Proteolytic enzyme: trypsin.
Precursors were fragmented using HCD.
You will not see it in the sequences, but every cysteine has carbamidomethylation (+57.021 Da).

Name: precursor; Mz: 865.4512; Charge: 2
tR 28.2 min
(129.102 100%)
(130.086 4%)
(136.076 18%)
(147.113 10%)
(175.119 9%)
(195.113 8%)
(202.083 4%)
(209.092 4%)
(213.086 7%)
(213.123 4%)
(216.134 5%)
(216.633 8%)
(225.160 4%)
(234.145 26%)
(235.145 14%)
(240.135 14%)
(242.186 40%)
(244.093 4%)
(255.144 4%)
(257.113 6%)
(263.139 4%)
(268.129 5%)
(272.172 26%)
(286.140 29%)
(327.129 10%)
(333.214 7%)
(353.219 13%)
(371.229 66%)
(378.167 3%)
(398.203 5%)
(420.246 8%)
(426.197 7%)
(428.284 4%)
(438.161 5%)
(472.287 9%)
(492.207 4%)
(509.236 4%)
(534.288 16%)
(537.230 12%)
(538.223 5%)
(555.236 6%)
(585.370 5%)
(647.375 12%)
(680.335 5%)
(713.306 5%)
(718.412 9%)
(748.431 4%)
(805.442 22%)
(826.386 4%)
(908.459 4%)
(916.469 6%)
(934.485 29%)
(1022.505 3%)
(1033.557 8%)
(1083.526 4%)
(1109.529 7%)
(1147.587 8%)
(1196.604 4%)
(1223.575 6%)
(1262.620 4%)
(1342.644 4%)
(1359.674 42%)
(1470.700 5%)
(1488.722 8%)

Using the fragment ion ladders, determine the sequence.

Precursor m/z 865.4512 at 2+ works out to 1728.888 Da neutral mass.

y ladder from the C-terminus, baseline water + proton = 19.018:
y1 147.113: +128.095 = K
y2 234.145: +87.032 = S
y3 333.214: +99.069 = V
y4 420.246: +87.032 = S
y5 534.288: +114.042 = N
y6 647.375: +113.087 = L/I
y7 718.412: +71.037 = A
y8 805.442: +87.030 = S
y9 934.485: +129.043 = E
y10 1033.557: +99.072 = V
y11 1147.587: +114.030 = N
y12 1262.620: +115.033 = D
y13 1359.674: +97.054 = P
y14 1488.722: +129.048 = E
Gap between the last y ion and the whole peptide (MH+): 241.17 = a mass that would fit K + L/I

b series, read from the N-terminus, starting from a proton (1.007):
b2 242.186: +241.179 = a mass that would fit K + L/I
b3 371.229: +129.043 = E
b? 1083.526: +712.297 = an unassigned stretch
b? 1196.604: +113.078 = L/I

Together the steps give [241.179 Da]EPDNVESALNSVSK, with each open stretch written as its mass. Mass does not tell L from I, so L stands for either.

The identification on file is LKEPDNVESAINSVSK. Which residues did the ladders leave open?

The gap of 241.179 is LK, calculated 241.179.
Calculated mass 1728.889 Da; observed 1728.888 Da.

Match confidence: 0.99
Peak labels: y1-H2O+ (129.102); y1-NH3+ (130.086); y1+ (147.113); NS internal (202.083); PD internal (213.086); y2-H2O+ (216.134); b2-NH3+ (225.160); y2+ (234.145); b2+ (242.186); PDN internal (327.129); y3+ (333.214); b3-H2O+ (353.219); b3+ (371.229); y4+ (420.246); PDNV internal (426.197); y5+ (534.288); y6+ (647.375); y13++ (680.335); y7+ (718.412); y8+ (805.442); y9-H2O+ (916.469); y9+ (934.485); y10+ (1033.557); b10+ (1083.526); y11+ (1147.587); b11+ (1196.604); y12+ (1262.620); y13-NH3+ (1342.644); y13+ (1359.674); y14-H2O+ (1470.700); y14+ (1488.722)
Looks chimeric with: VYDQNSNCYLTVPR/2 at m/z 864.91, with y1+ (175.119); b2+ (263.139); y2+ (272.172); b3+ (378.167); y4+ (472.287); y5+ (585.370); y6+ (748.431); y8+ (1022.505)